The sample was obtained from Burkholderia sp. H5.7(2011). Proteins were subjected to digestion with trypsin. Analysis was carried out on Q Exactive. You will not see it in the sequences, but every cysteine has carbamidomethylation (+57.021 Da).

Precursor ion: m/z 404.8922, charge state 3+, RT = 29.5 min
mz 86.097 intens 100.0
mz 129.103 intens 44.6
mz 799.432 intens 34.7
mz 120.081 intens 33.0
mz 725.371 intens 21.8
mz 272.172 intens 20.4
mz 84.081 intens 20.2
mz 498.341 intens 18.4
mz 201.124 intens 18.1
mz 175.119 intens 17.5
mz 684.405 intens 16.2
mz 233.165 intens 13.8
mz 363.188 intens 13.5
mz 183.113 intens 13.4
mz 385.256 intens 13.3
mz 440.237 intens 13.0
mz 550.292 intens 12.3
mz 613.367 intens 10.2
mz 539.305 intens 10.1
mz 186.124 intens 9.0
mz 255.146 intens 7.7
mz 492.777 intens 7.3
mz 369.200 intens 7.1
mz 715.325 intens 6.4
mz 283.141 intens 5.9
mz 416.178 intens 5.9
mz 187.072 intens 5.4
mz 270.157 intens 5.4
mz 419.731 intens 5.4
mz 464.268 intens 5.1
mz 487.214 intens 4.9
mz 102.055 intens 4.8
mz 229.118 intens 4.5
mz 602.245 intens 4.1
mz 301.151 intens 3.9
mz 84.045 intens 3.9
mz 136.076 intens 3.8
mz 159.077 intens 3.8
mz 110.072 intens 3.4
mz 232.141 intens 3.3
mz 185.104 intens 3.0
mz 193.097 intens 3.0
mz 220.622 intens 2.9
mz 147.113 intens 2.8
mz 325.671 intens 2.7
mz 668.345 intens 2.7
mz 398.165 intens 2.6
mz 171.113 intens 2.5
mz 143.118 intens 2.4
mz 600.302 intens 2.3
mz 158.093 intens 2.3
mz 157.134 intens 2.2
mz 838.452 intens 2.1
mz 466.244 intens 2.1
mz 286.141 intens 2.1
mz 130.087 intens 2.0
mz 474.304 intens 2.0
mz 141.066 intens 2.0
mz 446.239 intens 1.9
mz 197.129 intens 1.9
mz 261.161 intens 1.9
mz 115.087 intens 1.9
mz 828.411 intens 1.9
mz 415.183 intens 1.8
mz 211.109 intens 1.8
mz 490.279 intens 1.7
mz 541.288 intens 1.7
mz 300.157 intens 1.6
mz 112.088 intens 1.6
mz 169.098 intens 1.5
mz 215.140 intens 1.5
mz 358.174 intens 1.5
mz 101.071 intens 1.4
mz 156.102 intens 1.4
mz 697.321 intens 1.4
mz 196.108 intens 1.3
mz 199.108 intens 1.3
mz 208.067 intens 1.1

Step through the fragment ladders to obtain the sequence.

The precursor ion (m/z 404.8922, charge 3+) has a neutral mass of 1211.655 Da.

Series: y; read from: C-terminus; start: water plus a proton (19.018):
y1 175.119: +156.101 = R
y2 272.172: +97.053 = P
y3 385.256: +113.084 = L/I
y4 498.341: +113.085 = L/I
y5 613.367: +115.026 = D
y6 684.405: +71.038 = A
y7 799.432: +115.027 = D
Subtract the last y ion from the whole peptide (MH+): 413.23 = a stretch of undetermined residues

The b series is read from the N-terminus and starts from a proton (1.007):
b2 229.118: +228.111 = a gap (could be D + L/I, or E + V, or M + P, in either order)
b3 286.141: +57.023 = G
b? 600.302: +314.161 = a gap (could be K + W, in either order)
b? 715.325: +115.023 = D
b? 828.411: +113.086 = L/I
From: last b ion; to: whole peptide (MH+ - H2O); difference: 366.24 = a stretch of undetermined residues

From b 286.141, y 799.432 and the neutral mass: 128.10 = K

Sequence with mass gaps: <228.111>GKDADLLPR. Each L may be isoleucine.

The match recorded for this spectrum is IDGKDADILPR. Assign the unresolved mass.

228.111 = ID (calculated 228.111)
Its calculated mass is 1211.651 Da, and the precursor gives 1211.655.

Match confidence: high
Interpreted peaks:
84.081,immonium K-NH3
86.097,immonium L/I
112.088,immonium R-NH3
158.093,y1-NH3
159.077,int(DA-CO)
175.119,y1
186.124,int(GK)
187.072,int(DA)
199.108,b4-NH3^2
201.124,a2
211.109,b2-H2O
229.118,b2
255.146,y2-NH3
272.172,y2
286.141,b3
300.157,int(ADI)
301.151,int(DGK)
385.256,y3
415.183,int(DADI)
416.178,int(DGKD)
464.268,y8^2
492.777,y9^2
498.341,y4
541.288,y10-H2O^2
550.292,y10^2
600.302,b6
613.367,y5
684.405,y6
697.321,b7-H2O
715.325,b7
799.432,y7
828.411,b8